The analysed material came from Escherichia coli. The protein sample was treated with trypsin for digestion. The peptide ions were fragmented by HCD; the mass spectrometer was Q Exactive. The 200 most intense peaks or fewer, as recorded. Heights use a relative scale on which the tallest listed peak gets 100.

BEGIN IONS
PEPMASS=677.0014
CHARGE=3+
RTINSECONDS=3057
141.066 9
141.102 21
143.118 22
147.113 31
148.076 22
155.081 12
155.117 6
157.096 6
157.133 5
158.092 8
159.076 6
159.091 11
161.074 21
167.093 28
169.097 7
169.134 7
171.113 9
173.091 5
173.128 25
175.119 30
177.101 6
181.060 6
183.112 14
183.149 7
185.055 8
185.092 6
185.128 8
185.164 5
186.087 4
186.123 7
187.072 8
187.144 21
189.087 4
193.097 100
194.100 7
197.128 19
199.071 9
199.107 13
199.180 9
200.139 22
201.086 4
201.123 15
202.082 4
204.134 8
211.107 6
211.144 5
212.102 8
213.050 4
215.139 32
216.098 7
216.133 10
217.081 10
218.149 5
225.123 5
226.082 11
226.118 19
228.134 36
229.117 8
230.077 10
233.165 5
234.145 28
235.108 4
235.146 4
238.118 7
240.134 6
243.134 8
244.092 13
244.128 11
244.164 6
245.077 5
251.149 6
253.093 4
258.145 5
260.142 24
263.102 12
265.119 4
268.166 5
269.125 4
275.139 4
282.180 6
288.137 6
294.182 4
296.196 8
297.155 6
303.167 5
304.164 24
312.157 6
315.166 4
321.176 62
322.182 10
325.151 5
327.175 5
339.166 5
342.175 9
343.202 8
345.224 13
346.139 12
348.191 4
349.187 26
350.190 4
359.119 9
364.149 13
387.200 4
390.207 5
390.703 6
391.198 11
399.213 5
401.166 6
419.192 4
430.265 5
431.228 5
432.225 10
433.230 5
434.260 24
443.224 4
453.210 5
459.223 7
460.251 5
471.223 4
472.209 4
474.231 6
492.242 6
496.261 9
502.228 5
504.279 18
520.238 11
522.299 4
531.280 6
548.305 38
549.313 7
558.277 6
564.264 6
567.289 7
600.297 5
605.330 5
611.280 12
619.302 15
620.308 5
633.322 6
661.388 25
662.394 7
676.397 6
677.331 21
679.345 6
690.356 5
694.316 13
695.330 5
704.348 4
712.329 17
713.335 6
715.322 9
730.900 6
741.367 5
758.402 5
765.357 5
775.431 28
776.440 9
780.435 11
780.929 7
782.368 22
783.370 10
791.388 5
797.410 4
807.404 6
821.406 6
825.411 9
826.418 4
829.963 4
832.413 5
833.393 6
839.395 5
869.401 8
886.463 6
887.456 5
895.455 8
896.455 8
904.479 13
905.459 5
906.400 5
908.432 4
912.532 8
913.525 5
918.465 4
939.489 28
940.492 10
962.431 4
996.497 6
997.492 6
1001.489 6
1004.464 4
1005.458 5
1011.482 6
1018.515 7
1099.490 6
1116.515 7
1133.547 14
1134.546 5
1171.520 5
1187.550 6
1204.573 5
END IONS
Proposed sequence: [Carbamidomethyl]-YKFDTIADNENLNISSK 65% or YK[Carbamidomethyl]FDTIADNENLNISSK 10% or another sequence or form 25%
Localization is not certain.
Measured neutral mass: 2027.982 Da
Annotation (best match): 147.113: y1; 193.097: a1; 194.100: a1 iso1; 216.133: y2-H2O; 234.145: y2; 235.146: y2 iso1; 297.155: internal NIS-H2O; 303.167: y3-H2O; 315.166: internal NIS; 321.176: y3; 322.182: y3 iso1; 342.175: internal NLN; 346.139: internal FDT-H2O; 349.187: b2; 350.190: b2 iso1; 359.119: internal DNE; 364.149: internal FDT; 391.198: internal KFD; 434.260: y4; 471.223: internal NENL; 492.242: internal KFDT; 531.280: y5-NH3; 548.305: y5; 549.313: y5 iso1; 611.280: b4; 661.388: y6; 662.394: y6 iso1; 694.316: b5-H2O; 712.329: b5; 713.335: b5 iso1; 758.402: y7-NH3; 775.431: y7; 776.440: y7 iso1; 807.404: b6-H2O; 825.411: b6; 826.418: b6 iso1; 886.463: y8-H2O; 896.455: b7; 904.479: y8; 1001.489: y9-NH3; 1011.482: b8; 1018.515: y9; 1116.515: y10-NH3; 1133.547: y10; 1134.546: y10 iso1; 1187.550: y11-NH3; 1204.573: y11